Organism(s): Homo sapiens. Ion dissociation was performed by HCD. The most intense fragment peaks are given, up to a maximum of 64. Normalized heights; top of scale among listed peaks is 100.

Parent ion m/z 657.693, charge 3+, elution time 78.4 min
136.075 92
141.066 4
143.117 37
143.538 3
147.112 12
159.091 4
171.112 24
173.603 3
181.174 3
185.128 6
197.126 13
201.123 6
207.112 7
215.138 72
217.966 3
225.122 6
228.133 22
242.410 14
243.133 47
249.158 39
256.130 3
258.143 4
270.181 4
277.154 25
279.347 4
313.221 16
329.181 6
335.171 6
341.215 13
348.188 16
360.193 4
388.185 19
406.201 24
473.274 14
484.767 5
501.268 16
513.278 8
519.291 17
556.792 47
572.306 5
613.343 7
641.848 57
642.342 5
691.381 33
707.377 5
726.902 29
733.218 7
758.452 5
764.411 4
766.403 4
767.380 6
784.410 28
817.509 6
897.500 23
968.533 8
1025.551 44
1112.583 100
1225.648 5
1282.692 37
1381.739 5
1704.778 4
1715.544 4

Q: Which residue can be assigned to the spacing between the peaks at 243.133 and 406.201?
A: Difference 163.068, in line with tyrosine (Y) (residue mass 163.063).

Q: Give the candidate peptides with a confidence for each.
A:
* ELYIAVGISGAIQHLAGMK - 0.99

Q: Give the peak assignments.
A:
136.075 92 immonium Y
141.066 4 ?
143.117 37 int AV-CO
143.538 3 ?
147.112 12 y1
159.091 4 ?
171.112 24 int AV
173.603 3 ?
181.174 3 ?
185.128 6 int IA
197.126 13 ?
201.123 6 int IS
207.112 7 ?
215.138 72 a2
217.966 3 ?
225.122 6 b2-H2O
228.133 22 int AVG
242.410 14 ?
243.133 47 b2
249.158 39 int LY-CO
256.130 3 ?
258.143 4 int GIS
270.181 4 int VGI
277.154 25 int LY
279.347 4 ?
313.221 16 ?
329.181 6 int ISGA
335.171 6 y3
341.215 13 int IAVG
348.188 16 int YIA
360.193 4 ?
388.185 19 b3-H2O
406.201 24 b3
473.274 14 ?
484.767 5 y9^2
501.268 16 b4-H2O
513.278 8 y10^2
519.291 17 ?
556.792 47 y11^2
572.306 5 b5-H2O
613.343 7 y12^2
641.848 57 y13^2
642.342 5 ?
691.381 33 y14^2
707.377 5 ?
726.902 29 b14^2
733.218 7 ?
758.452 5 ?
764.411 4 ?
766.403 4 ?
767.380 6 y7-NH3
784.410 28 y7
817.509 6 ?
897.500 23 y8
968.533 8 y9
1025.551 44 y10
1112.583 100 y11
1225.648 5 y12
1282.692 37 y13
1381.739 5 y14
1704.778 4 ?
1715.544 4 ?

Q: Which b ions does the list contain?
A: b2, b3 and b14.

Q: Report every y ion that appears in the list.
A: y1, y3, y7, y8, y9, y10, y11, y12, y13 and y14.

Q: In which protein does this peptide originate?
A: Electron transfer flavoprotein subunit alpha, mitochondrial (ETFA, P13804), residues 273 to 291.

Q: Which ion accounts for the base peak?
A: Ion y11 is the peak at m/z 1112.583: the last 11 residues (SGAIQHLAGMK), charge 1+.